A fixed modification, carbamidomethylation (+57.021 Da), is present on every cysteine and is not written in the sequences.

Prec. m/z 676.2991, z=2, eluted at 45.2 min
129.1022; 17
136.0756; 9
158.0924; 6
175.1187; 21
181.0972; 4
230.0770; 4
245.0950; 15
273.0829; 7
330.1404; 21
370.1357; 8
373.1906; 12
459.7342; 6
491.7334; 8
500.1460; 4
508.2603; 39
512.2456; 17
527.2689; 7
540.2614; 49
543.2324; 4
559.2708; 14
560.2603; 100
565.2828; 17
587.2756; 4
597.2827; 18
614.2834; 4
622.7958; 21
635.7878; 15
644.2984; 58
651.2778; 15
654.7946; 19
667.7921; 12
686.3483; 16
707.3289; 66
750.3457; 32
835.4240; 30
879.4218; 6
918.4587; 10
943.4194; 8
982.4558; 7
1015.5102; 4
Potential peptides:
#1 [+43.0058]-DNPM[+15.9949]KFPCQR 0.85
#2 another sequence or form 0.15
Molecular formula: C55H86N18O18S2 | Calculated mass: 1350.5809 Da | Cleavages seen: 7 of 9 | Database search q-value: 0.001 | Source protein: Complement C3 (C3, Q2UVX4) | Residues: 698-707 | Species: Bos taurus | Measured neutral mass: 1350.584 Da | Residues the ladder does not order: P7-Q9
Peak annotations:
m/z 175.1187: y1
m/z 560.2603: y4
m/z 707.3289: y5
m/z 835.4240: y6
m/z 982.4558: y7
m/z 491.7334: y7++
m/z 540.2614: y8++
m/z 597.2827: y9++
m/z 273.0829: b2
m/z 370.1357: b3
m/z 158.0924: y1-NH3
m/z 543.2324: y4-NH3
m/z 918.4587: y7-CH4SO
m/z 459.7342: y7-CH4SO++
m/z 1015.5102: y8-CH4SO
m/z 508.2603: y8-CH4SO++
m/z 565.2828: y9-CH4SO++
m/z 500.1460: b4-NH3
m/z 644.2984: p-CH4SO++
m/z 245.0950: internal-PM[+15.9949]
m/z 373.1906: internal-PM[+15.9949]K

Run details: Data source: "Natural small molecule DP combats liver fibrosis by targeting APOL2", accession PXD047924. Organism(s): Homo sapiens. Experimental condition: strain: LX-2; material: hepatic stellate cells (live-cell labeling); comparison: 20 µM DP-PT probe versus 20 µM DP-PT probe plus 100 µM DP. The digestion used trypsin. Mass spectrometer: Q Exactive. Fragmentation method: HCD.